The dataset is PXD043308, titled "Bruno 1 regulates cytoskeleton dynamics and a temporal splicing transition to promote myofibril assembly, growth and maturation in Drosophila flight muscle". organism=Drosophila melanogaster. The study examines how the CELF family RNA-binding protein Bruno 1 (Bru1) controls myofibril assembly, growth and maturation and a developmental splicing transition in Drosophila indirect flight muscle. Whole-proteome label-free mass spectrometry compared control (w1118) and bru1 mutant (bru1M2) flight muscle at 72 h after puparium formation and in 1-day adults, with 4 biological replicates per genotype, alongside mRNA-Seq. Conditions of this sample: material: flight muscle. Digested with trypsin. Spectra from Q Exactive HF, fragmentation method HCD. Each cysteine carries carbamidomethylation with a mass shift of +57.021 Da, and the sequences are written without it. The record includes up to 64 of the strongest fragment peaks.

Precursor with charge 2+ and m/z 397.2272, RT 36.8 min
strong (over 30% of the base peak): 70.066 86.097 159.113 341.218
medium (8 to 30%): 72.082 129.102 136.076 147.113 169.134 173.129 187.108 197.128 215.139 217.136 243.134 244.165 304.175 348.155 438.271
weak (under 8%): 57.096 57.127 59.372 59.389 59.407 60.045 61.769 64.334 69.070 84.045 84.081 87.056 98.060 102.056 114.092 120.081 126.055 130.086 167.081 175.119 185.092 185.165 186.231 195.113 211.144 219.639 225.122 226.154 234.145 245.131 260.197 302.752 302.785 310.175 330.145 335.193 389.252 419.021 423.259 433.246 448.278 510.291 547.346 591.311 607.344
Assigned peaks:
mz,ion
60.045,a1
70.066,P immonium
72.082,V immonium
84.081,K-NH3 immonium
86.097,L/I immonium
129.102,y1-H2O
130.086,y1-NH3
136.076,Y immonium
147.113,y1
159.113,a2
167.081,PS-H2O internal
169.134,VP-CO internal
185.092,PS internal
187.108,b2
197.128,VP internal
260.197,y2
304.175,y5^2+
330.145,PSY-H2O internal
348.155,PSY internal
423.259,y3
510.291,y4
607.344,y5
Best hit: SVPSYLK
Confidence: 0.95
Calculated mass: 792.4382 Da
Cleavages seen: 5 of 6
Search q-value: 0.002
Protein match: Uncharacterized protein CG45076 (CG45076, C0HK92)
Location: 171-177